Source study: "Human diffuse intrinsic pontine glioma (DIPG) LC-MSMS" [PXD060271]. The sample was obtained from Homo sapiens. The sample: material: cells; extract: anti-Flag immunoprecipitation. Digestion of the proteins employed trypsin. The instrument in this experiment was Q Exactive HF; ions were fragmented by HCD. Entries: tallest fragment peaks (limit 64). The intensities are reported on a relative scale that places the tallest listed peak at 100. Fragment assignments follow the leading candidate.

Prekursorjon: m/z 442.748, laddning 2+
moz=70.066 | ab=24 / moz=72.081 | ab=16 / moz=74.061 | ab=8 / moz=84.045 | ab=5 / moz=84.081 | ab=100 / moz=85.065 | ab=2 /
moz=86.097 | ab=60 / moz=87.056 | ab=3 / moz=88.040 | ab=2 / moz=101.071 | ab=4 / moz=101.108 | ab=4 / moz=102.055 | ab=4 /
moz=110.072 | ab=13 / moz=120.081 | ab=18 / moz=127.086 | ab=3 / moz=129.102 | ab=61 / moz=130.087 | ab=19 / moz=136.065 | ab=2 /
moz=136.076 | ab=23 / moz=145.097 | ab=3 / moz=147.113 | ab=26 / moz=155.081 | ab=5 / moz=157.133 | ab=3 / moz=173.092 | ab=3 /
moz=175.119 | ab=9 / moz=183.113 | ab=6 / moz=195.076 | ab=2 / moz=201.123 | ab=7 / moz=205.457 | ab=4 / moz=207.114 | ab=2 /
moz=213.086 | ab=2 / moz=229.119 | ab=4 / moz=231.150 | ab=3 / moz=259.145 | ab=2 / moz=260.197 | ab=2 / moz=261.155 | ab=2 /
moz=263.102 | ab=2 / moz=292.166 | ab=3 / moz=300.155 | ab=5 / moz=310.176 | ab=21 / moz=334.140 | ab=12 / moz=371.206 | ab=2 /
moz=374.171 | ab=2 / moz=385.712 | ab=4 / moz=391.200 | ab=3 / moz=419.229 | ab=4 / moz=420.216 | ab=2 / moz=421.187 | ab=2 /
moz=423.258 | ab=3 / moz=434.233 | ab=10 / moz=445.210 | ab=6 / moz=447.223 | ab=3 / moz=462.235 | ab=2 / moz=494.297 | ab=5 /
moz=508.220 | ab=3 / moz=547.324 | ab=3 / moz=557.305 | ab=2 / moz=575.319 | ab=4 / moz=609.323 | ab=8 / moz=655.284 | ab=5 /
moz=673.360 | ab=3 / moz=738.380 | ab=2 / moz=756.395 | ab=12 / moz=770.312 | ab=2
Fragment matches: 147.113 y(1) | 310.176 y(2) | 423.258 y(3) | 494.297 y(4) | 609.323 y(5) | 756.395 y(6) | 391.200 b(3) | 462.235 b(4) | 575.319 b(5) | 738.380 b(6) | 129.102 y(1)-H2O | 130.087 y(1)-NH3 | 292.166 y(2)-H2O | 259.145 b(2)-NH3 | 374.171 b(3)-NH3 | 445.210 b(4)-NH3 | 557.305 b(5)-H2O | 101.108 a(1) | 547.324 a(5) | 434.233 prec-NH3²⁺ | 300.155 int(DAI) | 334.140 int(FDA) | 447.223 int(FDAI) | 84.081 immonium K-NH3 | 86.097 immonium L/I | 88.040 immonium D | 120.081 immonium F | 136.076 immonium Y
Candidate: KFDAIYK
Assignment confidence: very strong
Formula: C43H65N9O11; Monoisotopic mass: 883.4804 Da; Bonds covered: 6 of 6; Organism: Homo sapiens